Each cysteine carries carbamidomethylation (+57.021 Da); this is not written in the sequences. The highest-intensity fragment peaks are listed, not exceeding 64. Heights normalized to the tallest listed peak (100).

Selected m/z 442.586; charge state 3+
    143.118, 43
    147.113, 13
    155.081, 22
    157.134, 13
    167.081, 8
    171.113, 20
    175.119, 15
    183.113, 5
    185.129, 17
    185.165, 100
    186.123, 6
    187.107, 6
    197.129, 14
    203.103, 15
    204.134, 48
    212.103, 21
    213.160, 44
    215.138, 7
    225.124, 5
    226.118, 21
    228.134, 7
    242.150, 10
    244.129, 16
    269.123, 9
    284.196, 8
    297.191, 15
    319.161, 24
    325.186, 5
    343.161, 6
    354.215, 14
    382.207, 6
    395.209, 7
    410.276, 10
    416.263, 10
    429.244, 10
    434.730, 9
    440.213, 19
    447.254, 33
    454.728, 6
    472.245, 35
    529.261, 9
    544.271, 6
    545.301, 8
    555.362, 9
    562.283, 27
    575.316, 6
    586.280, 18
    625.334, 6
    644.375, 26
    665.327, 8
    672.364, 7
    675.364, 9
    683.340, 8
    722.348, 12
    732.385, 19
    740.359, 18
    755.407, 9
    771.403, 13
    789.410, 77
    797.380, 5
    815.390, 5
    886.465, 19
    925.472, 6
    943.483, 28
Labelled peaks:
- 147.113: y1 +K
- 204.134: y2 +G
- 319.161: y3 +D
- 447.254: y4 +K
- 562.283: y5 +D
- 675.364: y6 +L
- 732.385: y7 +G
- 789.410: y8 +G
- 395.209: y8++
- 886.465: y9 +P
- 943.483: y10 +G
- 472.245: y10++
- 213.160: b2 +VL
- 284.196: b3 +A
- 186.123: y2-H2O
- 187.107: y2-NH3
- 429.244: y4-H2O
- 544.271: y5-H2O
- 771.403: y8-H2O
- 434.730: y9-H2O++
- 925.472: y10-H2O
- 185.165: a2
- 143.118: int. AV-CO
- 155.081: int. GP
- 157.134: int. LA-CO
- 171.113: int. AV
- 185.129: int. LA
- 212.103: int. GPG
- 228.134: int. AVG
- 244.129: int. DK
- 269.123: int. GPGG
- 325.186: int. AVGP
- 343.161: int. GGLD
- 440.213: int. PGGLD
Top hit: VLAVGPGGLDKDGK
Confidence: almost certain, 99%
PTMs: none; Matched intensity: 70%; Backbone bonds with an ion: 12 of 13; Protein's organism: Madurella mycetomatis; Precursor neutral mass: 1324.736 Da

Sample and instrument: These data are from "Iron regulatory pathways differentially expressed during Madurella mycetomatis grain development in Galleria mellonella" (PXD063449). The sample derives from Madurella mycetomatis. The sample: strain: MM55; material: mycelia; treatment: iron limitation; time: 7 days; medium: iron-deplete yeast nitrogen base with glucose and glutamine, pH 6.5; extract: SDS lysate, FASP tryptic digest. The protease used was trypsin. Instrument used: Q Exactive. Fragmentation used: HCD.